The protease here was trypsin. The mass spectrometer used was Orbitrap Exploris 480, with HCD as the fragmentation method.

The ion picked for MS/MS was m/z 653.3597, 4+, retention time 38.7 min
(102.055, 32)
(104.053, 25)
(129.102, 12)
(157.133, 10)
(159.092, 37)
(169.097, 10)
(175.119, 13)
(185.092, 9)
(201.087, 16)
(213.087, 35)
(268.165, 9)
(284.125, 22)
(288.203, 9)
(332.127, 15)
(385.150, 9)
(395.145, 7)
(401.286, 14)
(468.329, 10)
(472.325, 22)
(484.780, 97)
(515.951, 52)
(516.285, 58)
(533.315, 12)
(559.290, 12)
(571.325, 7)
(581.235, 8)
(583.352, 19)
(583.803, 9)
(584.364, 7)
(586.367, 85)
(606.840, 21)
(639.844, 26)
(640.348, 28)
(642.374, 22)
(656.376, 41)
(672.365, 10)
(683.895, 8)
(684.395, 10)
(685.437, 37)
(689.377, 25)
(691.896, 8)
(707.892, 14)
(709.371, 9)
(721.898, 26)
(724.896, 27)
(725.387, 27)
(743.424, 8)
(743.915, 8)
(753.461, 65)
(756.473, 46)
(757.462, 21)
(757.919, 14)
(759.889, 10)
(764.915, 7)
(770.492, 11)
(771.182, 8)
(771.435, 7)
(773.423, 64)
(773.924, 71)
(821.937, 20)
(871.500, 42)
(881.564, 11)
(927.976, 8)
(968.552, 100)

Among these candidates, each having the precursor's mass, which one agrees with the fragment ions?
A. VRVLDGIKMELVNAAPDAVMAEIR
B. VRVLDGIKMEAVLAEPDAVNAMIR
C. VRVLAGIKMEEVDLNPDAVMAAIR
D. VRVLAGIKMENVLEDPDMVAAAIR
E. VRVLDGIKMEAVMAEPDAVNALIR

Candidate E: VRVLDGIKMEAVMAEPDAVNALIR. Per candidate, the matched b and y ions number 7 for A, 9 for B, 3 for C, 3 for D and 20 for E.

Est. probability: 99%
Fragment annotation:
imm. E: 102.055
imm. M: 104.053
y1+: 175.119
int. PD-CO: 185.092
int. EA: 201.087
int. PD: 213.087
int. PDA: 284.125
y2+: 288.203
int. MEA: 332.127
y3+: 401.286
b4+: 468.329
y4+: 472.325
y9++: 484.780
b10++: 571.325
b5+: 583.352
y5+: 586.367
b11++: 606.840
b12++: 656.376
y6+: 685.437
b13++: 721.898
b7+: 753.461
y7+: 756.473
b15++: 821.937
y8+: 871.500
b8+: 881.564
b17++: 927.976
y9+: 968.552